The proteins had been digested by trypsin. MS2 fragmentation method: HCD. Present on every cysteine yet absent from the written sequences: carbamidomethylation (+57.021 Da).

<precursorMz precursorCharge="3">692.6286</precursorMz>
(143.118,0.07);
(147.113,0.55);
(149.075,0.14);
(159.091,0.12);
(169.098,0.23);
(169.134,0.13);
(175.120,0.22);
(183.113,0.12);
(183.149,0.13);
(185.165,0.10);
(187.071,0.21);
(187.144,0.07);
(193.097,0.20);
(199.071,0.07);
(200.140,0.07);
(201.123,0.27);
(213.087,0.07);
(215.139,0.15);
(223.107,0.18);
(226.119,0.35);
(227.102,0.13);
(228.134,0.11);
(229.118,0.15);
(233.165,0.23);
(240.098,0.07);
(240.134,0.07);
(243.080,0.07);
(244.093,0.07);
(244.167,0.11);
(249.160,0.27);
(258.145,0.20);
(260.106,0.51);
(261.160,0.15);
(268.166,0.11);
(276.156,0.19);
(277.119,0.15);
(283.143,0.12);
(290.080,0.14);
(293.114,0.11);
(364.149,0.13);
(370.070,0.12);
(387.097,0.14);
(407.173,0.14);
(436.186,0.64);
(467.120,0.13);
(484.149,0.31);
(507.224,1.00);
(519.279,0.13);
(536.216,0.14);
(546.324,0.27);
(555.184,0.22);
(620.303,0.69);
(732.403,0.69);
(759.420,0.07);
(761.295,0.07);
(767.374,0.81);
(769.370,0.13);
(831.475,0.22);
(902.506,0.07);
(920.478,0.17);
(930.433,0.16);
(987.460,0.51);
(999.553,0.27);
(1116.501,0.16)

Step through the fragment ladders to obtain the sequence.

The uncharged mass of the precursor at m/z 692.6286 (3+) is 2074.864 Da.

y ions in order from the C-terminus, measured from water plus a proton (19.018):
y1 147.113: +128.095 = K
y2 276.156: +129.043 = E
y3 436.186: +160.030 = C(+57.02)
y4 507.224: +71.038 = A
y5 620.303: +113.079 = L/I
y6 767.374: +147.071 = F
y7 930.433: +163.059 = Y
y8 987.460: +57.027 = G
y9 1116.501: +129.041 = E
Step from the final y ion to the whole peptide (MH+): 959.37 = an unresolved gap

b series read N-terminus first; origin at a proton (1.007):
b2 260.106: +259.099 = tentatively C(+57.02) + V, or M + Q, order unknown
b3 407.173: +147.067 = F
b4 536.216: +129.043 = E

The complement of y 1116.501 lies 424.16 from b 536.216: an unresolved gap

Reading, N- to C-terminus: (259.099 Da)FE(424.16 Da)EGYFLACEK (unresolved stretches are given as masses). Leu and Ile weigh the same, so both are written L.

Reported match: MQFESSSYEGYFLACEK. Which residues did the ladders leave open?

The gap of 259.099 is MQ, calculated 259.099.
The gap of 424.16 is SSSY, calculated 424.159.
Total: 2074.865 Da calculated, 2074.864 Da from the precursor.

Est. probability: 99%
Peak identities: 147.113 y1; 276.156 y2; 436.186 y3; 507.224 y4; 620.303 y5; 767.374 y6; 930.433 y7; 987.460 y8; 1116.501 y9; 260.106 b2; 407.173 b3; 536.216 b4; 258.145 y2-18; 243.080 b2-17; 187.071 int. EG; 233.165 int. FL-28; 261.160 int. FL; 277.119 int. FE; 290.080 int. CE; 293.114 int. YE; 364.149 int. FES